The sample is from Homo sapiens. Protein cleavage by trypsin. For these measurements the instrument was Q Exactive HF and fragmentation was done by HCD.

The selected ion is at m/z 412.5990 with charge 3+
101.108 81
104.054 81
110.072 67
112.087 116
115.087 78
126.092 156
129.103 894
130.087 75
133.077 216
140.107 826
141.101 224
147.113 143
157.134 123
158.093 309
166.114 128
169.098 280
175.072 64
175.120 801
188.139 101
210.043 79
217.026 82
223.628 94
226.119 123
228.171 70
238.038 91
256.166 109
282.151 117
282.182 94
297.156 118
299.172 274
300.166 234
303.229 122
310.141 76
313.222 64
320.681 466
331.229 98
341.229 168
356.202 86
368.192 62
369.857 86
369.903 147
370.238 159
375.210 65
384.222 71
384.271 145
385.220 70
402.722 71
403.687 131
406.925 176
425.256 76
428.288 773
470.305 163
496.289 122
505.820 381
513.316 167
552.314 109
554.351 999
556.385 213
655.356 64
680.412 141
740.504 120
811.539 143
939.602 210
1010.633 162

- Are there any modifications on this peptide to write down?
  Yes, the peptide carries propionylation on K7 and propionylation on K10.

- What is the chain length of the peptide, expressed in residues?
  Residues: 11.

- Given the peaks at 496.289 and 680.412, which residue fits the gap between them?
  The observed gap, 184.123, agrees with the residue mass of lysine (K) with propionylation, 184.121.

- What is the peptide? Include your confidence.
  {"KPAGAAK[+56.0262]KPK[+56.0262]K": 0.90}

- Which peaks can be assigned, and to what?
  y10 2+ 554.351; y1-H2O 129.103; y3 428.288; y9 2+ 505.820; b4-NH3 2+ 169.098; y4 556.385; y8 939.602; parent-NH3 3+ 406.925; y8 2+ 470.305; y9 1010.633; y10 3+ iso1 370.238; y10 3+ 369.903; y1 147.113; y6 811.539; b7 680.412; int. PAG 226.119; b6 496.289; y5 740.504; int. PAGA 297.156; int. PAGAAK[+56.0262] 552.314; y2 331.229; a1 101.108; b5 425.256; y1-NH3 130.087; int. GAAK[+56.0262] 384.222; y2-H2O 313.222; int. PAGAA 368.192